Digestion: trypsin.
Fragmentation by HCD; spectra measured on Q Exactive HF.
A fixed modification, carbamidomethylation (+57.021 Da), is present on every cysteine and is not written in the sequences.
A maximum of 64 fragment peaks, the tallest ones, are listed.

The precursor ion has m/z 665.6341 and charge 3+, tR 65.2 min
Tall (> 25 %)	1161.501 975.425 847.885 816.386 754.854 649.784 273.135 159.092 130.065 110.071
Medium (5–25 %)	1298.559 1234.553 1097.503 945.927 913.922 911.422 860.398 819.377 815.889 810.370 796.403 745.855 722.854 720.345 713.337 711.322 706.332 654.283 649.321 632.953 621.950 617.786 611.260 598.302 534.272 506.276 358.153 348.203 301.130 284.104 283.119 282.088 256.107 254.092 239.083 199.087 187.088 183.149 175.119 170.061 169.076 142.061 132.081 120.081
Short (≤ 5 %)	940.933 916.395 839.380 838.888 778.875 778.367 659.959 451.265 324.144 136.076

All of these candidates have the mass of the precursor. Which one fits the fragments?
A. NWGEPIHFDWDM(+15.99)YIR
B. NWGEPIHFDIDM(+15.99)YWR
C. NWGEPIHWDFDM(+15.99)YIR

The answer is C, NWGEPIHWDFDM(+15.99)YIR.

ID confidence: almost certain, 99%
Peak labels: 273.135 (a2), 847.885 (y13^2+), 754.854 (y11^2+), 649.784 (y9^2+), 159.092 (imm. W), 1161.501 (y8), 110.071 (imm. H), 816.386 (b7-H2O), 975.425 (y7), 1097.503 (y8-CH4SO), 815.889 (y13-CH4SO^2+), 301.130 (b2), 722.854 (y11-CH4SO^2+), 617.786 (y9-CH4SO^2+), 911.422 (y7-CH4SO), 1298.559 (y9), 598.302 (y4), 860.398 (y6), 175.119 (y1), 810.370 (y12-H2O^2+), 284.104 (b2-NH3), 120.081 (imm. F), 348.203 (internal-PIH), 796.403 (y6-CH4SO), 283.119 (b2-H2O), 713.337 (y5), 819.377 (y12^2+), 358.153 (b3), 745.855 (y11-H2O^2+), 706.332 (y10^2+), 940.933 (y14^2+), 136.076 (imm. Y), 659.959 (parent-NH3^3+), 839.380 (y13-NH3^2+), 324.144 (internal-HW), 451.265 (y3), 838.888 (y13-H2O^2+)